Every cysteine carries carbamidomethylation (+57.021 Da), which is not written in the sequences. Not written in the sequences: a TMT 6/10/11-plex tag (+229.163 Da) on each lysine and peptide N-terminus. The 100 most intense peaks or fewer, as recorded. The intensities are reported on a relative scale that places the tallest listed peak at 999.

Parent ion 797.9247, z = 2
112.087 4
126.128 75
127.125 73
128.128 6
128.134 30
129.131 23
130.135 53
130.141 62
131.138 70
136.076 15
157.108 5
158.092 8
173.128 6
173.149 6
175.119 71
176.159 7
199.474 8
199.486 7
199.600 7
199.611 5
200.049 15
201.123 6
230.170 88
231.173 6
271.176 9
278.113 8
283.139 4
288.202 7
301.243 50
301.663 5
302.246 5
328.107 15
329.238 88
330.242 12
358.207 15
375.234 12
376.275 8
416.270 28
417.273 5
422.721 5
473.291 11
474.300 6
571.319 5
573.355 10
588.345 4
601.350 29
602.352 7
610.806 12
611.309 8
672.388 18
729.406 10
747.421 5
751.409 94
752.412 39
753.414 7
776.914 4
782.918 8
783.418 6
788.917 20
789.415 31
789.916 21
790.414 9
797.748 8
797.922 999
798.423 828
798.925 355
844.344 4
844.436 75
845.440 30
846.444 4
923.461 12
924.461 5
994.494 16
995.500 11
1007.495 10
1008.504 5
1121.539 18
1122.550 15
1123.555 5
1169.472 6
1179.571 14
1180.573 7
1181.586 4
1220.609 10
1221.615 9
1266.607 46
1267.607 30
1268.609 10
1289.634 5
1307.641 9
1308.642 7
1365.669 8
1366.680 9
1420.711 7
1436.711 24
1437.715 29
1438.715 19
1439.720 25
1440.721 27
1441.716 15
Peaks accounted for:
175.119 → y1
288.202 → y2
375.234 → y3
588.345 → y5
751.409 → y6
923.461 → y8
994.494 → y9
1179.571 → y11
1266.607 → y12
329.238 → b1
416.270 → b2
473.291 → b3
601.350 → b4
672.388 → b5
729.406 → b6
844.436 → b7
1007.495 → b8
1121.539 → b9
1220.609 → b10
1307.641 → b11
157.108 → y1-H2O
158.092 → y1-NH3
271.176 → y2-NH3
358.207 → y3-NH3
571.319 → y5-NH3
1289.634 → b11-H2O
301.243 → a1
573.355 → a4
788.917 → p-H2O++
789.415 → p-NH3++
797.922 → p++
173.128 → internal SI-CO
201.123 → internal SI
278.113 → internal YN
112.087 → Imm-R-NH3
136.076 → Imm-Y
230.170 → intact tag
126.128 → reporter
127.125 → reporter
128.128 → reporter
128.134 → reporter
129.131 → reporter
130.135 → reporter
130.141 → reporter
131.138 → reporter
231.173 → intact tag isotope
302.246 → a1 isotope
330.242 → b1 isotope
417.273 → b2 isotope
602.352 → b4 isotope
752.412 → y6 isotope
753.414 → y6 2nd isotope
789.916 → p-NH3++ isotope
790.414 → p-NH3++ 2nd isotope
798.423 → p++ isotope
798.925 → p++ 2nd isotope
845.440 → b7 isotope
846.444 → b7 2nd isotope
924.461 → y8 isotope
995.500 → y9 isotope
1008.504 → b8 isotope
1122.550 → b9 isotope
1123.555 → b9 2nd isotope
1180.573 → y11 isotope
1181.586 → y11 2nd isotope
1221.615 → b10 isotope
1267.607 → y12 isotope
1268.609 → y12 2nd isotope
1308.642 → b11 isotope
ID: VSGQAGDYNVSIR
Posterior probability: 99%
Molecular formula: C65[13C]4H112N19[15N]O23
Calculated mass: 1593.8314 Da
Matched intensity: 92%
Species: Oceanidesulfovibrio marinus
Measured neutral mass: 1593.835 Da
Order not shown by the fragments: none

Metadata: Origin (species): Oceanidesulfovibrio marinus. Experimental condition: run type: fraction series; strain: CS1; material: cells. The peptides result from digestion with trypsin. Instrument used: Q Exactive Plus. Fragmentation used: HCD.